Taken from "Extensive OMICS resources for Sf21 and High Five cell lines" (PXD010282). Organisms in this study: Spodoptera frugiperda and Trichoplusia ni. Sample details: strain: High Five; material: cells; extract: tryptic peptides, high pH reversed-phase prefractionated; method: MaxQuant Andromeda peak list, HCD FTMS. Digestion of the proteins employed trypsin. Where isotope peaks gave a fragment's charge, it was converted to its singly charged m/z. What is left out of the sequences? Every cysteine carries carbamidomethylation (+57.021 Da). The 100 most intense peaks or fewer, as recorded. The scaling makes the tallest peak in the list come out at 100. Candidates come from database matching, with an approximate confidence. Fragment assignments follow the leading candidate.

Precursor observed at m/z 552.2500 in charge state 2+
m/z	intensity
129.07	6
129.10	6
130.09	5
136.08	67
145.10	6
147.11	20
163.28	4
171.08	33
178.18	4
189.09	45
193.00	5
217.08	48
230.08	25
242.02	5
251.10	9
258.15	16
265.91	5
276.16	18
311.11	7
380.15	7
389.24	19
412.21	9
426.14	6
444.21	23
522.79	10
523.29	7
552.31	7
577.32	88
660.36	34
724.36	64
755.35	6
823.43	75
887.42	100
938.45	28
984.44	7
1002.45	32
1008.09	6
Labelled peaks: y1 at 147.11 | y2 at 276.16 | y3 at 389.24 | y5 at 577.32 | y6 at 724.36 | y7 at 887.42 | y7(2+) at 444.21 | y8 at 1002.45 | b2 at 217.08 | b3 at 380.15 | y1-H2O at 129.10 | y1-NH3 at 130.09 | y2-H2O at 258.15 | y6-CH4SO at 660.36 | y7-CH4SO at 823.43 | y7-CH4SO(2+) at 412.21 | y8-CH4SO at 938.45 | y8-H2O at 984.44 | a2 at 189.09 | internal YM[+15.9949] at 311.11 | internal DYM[+15.9949] at 426.14 | immonium Y at 136.08
Possible sequences: {"TDYM[+15.9949]STLEK": 0.99}
Modified residues: oxidation on M4
Molecular formula: C46H74N10O19S
Monoisotopic mass: 1102.4852 Da
Precursor mass error: +0.2 ppm
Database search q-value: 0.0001
Observed mass: 1102.485 Da